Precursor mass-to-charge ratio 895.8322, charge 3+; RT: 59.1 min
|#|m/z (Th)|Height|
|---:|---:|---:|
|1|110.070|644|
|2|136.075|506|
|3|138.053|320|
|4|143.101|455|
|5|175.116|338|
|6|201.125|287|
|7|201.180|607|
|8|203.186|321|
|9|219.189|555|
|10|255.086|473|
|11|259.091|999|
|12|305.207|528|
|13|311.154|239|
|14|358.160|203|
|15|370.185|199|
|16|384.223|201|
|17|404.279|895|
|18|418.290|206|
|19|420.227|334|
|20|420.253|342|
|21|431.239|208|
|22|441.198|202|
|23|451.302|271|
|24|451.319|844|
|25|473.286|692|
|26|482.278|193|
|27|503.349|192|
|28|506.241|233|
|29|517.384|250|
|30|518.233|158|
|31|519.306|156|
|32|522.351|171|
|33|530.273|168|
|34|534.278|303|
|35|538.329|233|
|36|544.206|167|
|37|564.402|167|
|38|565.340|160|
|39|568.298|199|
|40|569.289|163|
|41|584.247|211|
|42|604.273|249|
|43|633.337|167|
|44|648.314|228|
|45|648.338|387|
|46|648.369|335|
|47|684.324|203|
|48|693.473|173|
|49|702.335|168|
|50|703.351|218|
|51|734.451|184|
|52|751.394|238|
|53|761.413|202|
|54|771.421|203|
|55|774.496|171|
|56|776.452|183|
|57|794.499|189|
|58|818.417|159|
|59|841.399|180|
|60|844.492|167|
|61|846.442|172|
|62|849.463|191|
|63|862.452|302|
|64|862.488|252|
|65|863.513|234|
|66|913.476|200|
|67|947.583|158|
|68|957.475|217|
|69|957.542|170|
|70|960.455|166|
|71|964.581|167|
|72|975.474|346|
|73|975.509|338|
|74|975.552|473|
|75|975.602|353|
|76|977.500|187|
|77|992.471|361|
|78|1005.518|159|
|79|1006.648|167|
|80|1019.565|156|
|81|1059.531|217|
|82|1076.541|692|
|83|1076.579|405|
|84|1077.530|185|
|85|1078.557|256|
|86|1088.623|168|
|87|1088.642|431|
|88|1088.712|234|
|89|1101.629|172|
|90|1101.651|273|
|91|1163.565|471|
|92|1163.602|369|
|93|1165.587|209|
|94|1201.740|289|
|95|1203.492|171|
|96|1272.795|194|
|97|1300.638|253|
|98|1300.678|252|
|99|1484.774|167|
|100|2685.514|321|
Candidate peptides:
- (itraq8)-VIEDTILLALHSPEVYDNIAR (prob. 99%)
Mods: an iTRAQ 8-plex tag on the N-terminus | Chemical formula: C114[13C]7H197N30[15N]O37 | Theoretical neutral mass: 2684.4692 Da | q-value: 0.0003 | Observed mass: 2684.475 Da | Residues the ladder does not order: I2-T5, P13-D17, N18-A20
Interpreted peaks: 404.279 (b1) | 473.286 (y4) | 1076.541 (y9) | 110.070 (imm H) | 136.075 (imm Y) | 975.552 (b6) | 1163.565 (y10) | 1088.642 (b7) | 175.116 (y1) | 1201.740 (b8) | 1300.638 (y11) | 862.488 (b5) | 1059.531 (y9-NH3) | 358.160 (IED internal) | 761.413 (y20+++) | 1272.795 (b9) | 957.542 (b6-H2O) | 1484.774 (y13)

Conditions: Species: Arachis hypogaea. Recorded for this sample: run type: fraction series; material: shell; extract: high-pH reversed-phase peptide fraction; itraq channels: mixed treatment conditions. Digestion of the proteins employed trypsin. Data acquired on TripleTOF 5600.